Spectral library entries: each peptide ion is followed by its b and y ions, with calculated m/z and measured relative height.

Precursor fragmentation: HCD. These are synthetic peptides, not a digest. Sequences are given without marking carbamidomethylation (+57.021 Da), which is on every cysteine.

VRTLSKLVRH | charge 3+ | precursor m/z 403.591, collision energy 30
156.077 36 y1
256.177 11 b2
262.669 23 y4²⁺
312.178 13 y2
326.716 8 y5²⁺
357.224 19 b3
399.763 25 b7²⁺
411.246 100 y3
470.309 24 b4
524.330 95 y4
527.348 25 b9²⁺
557.341 62 b5
652.425 9 y5
685.436 43 b6
739.457 7 y6

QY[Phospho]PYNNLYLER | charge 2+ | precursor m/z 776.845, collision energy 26
175.119 8 y1
304.162 10 y2
372.096 53 b2
417.246 21 y3
469.148 2 b3
580.309 29 y4
591.301 60 y9²⁺
632.212 2 b4
693.393 11 y5
712.816 6 y10²⁺
807.436 17 y6
921.479 22 y7
973.382 1 b7
1084.542 7 y8
1181.595 100 y9
1424.625 1 y10

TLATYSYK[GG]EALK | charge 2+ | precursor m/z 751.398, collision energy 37
147.113 21 y1
215.139 100 b2
260.197 9 y2
286.176 23 b3
331.234 16 y3
387.224 3 b4
460.277 24 y4
678.346 9 b11²⁺
702.414 30 y5
865.478 24 y6
952.510 49 y7
1115.573 25 y8
1216.621 20 y9
1287.658 20 y10

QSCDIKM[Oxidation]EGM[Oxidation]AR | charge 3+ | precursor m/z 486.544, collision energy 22
216.098 6 b2
246.156 4 y2
363.649 17 y6²⁺
393.191 6 y3
427.697 85 y7²⁺
450.213 28 y4
484.239 100 y8²⁺
491.155 11 b4
541.752 51 y9²⁺
579.255 21 y5
621.767 38 y10²⁺
665.283 23 y11²⁺
726.291 9 y6

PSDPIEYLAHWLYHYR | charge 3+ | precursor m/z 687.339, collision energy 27
185.092 11 b2
300.119 27 b3
475.241 3 y3
537.767 11 y7²⁺
562.275 5 b10²⁺
573.286 3 y8²⁺
638.305 8 y4
639.298 3 b6
655.314 3 b11²⁺
711.359 8 y10²⁺
711.856 5 b12²⁺
751.389 8 y5
775.881 14 y11²⁺
802.362 3 b7
832.423 8 y12²⁺
880.949 100 y13²⁺
937.468 14 y6
938.462 51 y14²⁺
981.979 65 y15²⁺
986.483 3 b9
1074.527 8 y7
1145.564 5 y8

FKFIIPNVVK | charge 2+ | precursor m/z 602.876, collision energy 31
147.113 21 y1
246.181 7 y2
276.171 54 b2
345.250 2 y3
423.239 27 b3
459.293 2 y4
529.342 20 y9²⁺
536.323 8 b4
556.345 69 y5
649.407 7 b5
669.429 31 y6
782.513 36 y7
860.503 2 b7
929.582 100 y8
959.571 4 b8
1058.640 3 b9

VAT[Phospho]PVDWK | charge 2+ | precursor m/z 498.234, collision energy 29
147.113 10 y1
171.113 29 b2
322.674 19 y5²⁺
333.192 71 y2
352.127 24 b3
448.219 16 y3
448.699 4 y7²⁺
547.287 13 y4
644.340 100 y5
663.275 6 b6
825.354 7 y6
896.391 19 y7

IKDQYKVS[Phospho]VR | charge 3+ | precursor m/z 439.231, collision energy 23
175.119 6 y1
242.186 12 b2
270.631 2 y4²⁺
274.187 23 y2
334.678 2 y5²⁺
357.213 27 b3
388.719 4 b6²⁺
416.210 4 y6²⁺
438.253 4 b7²⁺
441.186 7 y3
480.239 8 y7²⁺
537.753 100 y8²⁺
540.254 6 y4
601.800 91 y9²⁺
648.335 5 b5
668.349 4 y5
776.430 2 b6
831.412 5 y6

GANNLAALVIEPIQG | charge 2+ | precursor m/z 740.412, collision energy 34
204.098 100 y2
317.182 11 y3
357.152 9 b4
414.235 96 y4
470.236 23 b5
541.273 10 b6
543.277 19 y5
612.310 13 b7
725.394 16 b8
755.430 8 y7
824.462 17 b9